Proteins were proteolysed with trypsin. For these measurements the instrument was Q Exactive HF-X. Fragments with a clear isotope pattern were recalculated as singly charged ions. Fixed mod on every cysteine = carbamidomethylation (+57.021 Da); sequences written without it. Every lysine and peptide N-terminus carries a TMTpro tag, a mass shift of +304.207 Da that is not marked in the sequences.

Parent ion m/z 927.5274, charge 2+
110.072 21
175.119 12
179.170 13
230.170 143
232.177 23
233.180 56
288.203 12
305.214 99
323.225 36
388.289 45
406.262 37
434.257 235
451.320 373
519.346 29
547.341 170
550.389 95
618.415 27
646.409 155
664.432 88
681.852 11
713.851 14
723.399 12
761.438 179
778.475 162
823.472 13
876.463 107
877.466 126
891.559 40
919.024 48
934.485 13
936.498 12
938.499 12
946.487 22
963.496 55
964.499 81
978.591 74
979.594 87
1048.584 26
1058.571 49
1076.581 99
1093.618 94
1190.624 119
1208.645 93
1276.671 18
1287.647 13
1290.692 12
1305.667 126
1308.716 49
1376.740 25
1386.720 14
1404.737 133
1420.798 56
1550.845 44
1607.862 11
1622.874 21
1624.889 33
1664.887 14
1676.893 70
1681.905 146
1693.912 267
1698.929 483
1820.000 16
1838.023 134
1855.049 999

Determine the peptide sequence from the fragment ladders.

Precursor record: m/z 927.5274 | charge 2+ | neutral mass 1853.040 Da.

The y series is read from the C-terminus and starts from water plus a proton (19.018):
y1 451.320: +432.302 = K(+304.21)
y2 550.389: +99.069 = V
y3 664.432: +114.043 = N
y4 778.475: +114.043 = N
y5 891.559: +113.084 = L/I
y6 978.591: +87.032 = S
y7 1093.618: +115.027 = D
y8 1208.645: +115.027 = D
y10 1420.798: +212.153 = perhaps L/I + V (order unknown)
From the last y ion to the whole peptide (MH+): 433.25 = E with the terminal +304.21

b series, N-terminal end first, starting from the mass of a proton (1.007):
b1 434.257: +433.250 = E with the terminal +304.21
b2 547.341: +113.084 = L/I
b3 646.409: +99.068 = V
b4 761.438: +115.029 = D
b5 876.463: +115.025 = D
b6 963.496: +87.033 = S
b7 1076.581: +113.085 = L/I
b8 1190.624: +114.043 = N
Delta (MH+ - H2O - last b): 645.41 = a gap, left open

The peptide assignment is ELVDDSINNVK, for which the calculated mass is 1853.039 Da. Note that the steps do not separate L from I.

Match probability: 0.99
Identified fragments: cleaved tag at 305.21, a1 at 406.26, b1 at 434.26, y1 at 451.32, a2 at 519.35, b2 at 547.34, y2 at 550.39, a3 at 618.42, b3 at 646.41, y3 at 664.43, b4 at 761.44, y4 at 778.48, b5 at 876.46, y5 at 891.56, b6 at 963.50, y6 at 978.59, y6 M+1 at 979.59, a7 at 1048.58, b7-H2O at 1058.57, b7 at 1076.58, y7 at 1093.62, b8 at 1190.62, y8 at 1208.65, b9-NH3 at 1287.65, y9-NH3 at 1290.69, b10-NH3 at 1386.72, y10 at 1420.80